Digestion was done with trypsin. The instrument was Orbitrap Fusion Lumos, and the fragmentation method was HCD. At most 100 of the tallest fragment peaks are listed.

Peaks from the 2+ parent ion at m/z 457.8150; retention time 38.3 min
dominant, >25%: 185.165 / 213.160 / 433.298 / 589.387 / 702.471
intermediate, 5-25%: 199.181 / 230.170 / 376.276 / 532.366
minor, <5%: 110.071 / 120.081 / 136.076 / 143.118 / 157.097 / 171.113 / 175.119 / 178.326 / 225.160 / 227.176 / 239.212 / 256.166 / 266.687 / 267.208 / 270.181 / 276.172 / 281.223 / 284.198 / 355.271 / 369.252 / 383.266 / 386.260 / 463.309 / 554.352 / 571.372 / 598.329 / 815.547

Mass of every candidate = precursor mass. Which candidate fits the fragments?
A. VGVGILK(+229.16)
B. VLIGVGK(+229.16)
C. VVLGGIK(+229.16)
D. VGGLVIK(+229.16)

B
How many b and y ions does each candidate match? 4 for A, 7 for B, 3 for C and 3 for D.

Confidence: confident, 99%
Peaks accounted for: 589.387 y4, 433.298 y2, 185.165 a2, 702.471 y5, 213.160 b2, 532.366 y3, 230.170 cleaved tag, 376.276 y1, 199.181 int(LI-CO), 270.181 int(IGV), 171.113 int(IG), 284.198 int(LIG), 383.266 b4, 227.176 int(LI), 355.271 a4, 157.097 int(GV), 143.118 int(IG-CO)